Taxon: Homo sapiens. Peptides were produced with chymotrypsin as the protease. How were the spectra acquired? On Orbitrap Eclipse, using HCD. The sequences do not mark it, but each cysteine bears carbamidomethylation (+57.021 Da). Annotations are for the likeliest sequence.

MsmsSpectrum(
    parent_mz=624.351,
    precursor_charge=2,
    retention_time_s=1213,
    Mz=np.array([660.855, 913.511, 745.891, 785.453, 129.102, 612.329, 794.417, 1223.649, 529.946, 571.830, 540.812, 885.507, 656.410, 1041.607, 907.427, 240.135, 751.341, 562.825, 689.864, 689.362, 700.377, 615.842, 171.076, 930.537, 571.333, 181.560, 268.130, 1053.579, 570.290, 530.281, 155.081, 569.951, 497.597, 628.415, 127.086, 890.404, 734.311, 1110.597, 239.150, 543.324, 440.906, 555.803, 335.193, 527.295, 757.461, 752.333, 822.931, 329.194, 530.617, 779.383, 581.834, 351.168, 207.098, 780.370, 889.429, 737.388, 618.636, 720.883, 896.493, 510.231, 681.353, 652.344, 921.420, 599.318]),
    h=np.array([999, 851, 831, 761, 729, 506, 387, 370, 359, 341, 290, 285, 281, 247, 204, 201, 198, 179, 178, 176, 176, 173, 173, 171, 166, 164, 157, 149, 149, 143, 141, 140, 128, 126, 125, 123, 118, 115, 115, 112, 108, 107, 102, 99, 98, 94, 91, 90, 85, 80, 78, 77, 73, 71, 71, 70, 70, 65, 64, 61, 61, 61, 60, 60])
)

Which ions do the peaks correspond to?
207.098 → y2 +TS
335.193 → y3 +K
543.324 → b5
656.410 → b6 +I
785.453 → b7 +E
913.511 → b8 +Q
1041.607 → b9 +K
571.830 → b10^2 +T
239.150 → b2-17
562.825 → b10-18^2
628.415 → a6
757.461 → a7
615.842 → prec-17^2

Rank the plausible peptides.
#1 RVISSIEQKTS - 99%

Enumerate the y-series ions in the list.
y2 and y3.

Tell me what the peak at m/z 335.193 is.
m/z 335.193: y3, the last 3 residues (KTS), charge 1+.

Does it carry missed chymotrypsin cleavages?
Count: 0.